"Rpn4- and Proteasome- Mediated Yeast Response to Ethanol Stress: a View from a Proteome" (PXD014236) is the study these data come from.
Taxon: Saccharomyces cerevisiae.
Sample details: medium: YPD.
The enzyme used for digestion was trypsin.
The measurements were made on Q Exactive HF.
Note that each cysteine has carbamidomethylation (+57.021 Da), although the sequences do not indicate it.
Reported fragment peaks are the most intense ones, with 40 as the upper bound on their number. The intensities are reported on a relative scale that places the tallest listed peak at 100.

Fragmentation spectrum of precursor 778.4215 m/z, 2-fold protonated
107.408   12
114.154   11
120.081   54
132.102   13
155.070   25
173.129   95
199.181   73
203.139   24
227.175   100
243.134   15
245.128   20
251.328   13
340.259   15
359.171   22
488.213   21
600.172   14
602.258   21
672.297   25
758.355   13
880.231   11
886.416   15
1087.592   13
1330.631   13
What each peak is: 132.102 [y1]; 203.139 [y2]; 227.175 [b2]; 340.259 [b3]; 886.416 [y8-NH3]; 199.181 [a2]; 243.134 [internal LE]; 245.128 [internal PF]; 359.171 [internal PFN]; 488.213 [internal PFNE]; 602.258 [internal PFNEN]; 672.297 [internal PSPFNE]; 120.081 [imm(F)]
Candidate sequences:
  IILEPSPFNENVAL	likely, 80%
  something else	long shot, 20%
Measured neutral mass: 1554.828 Da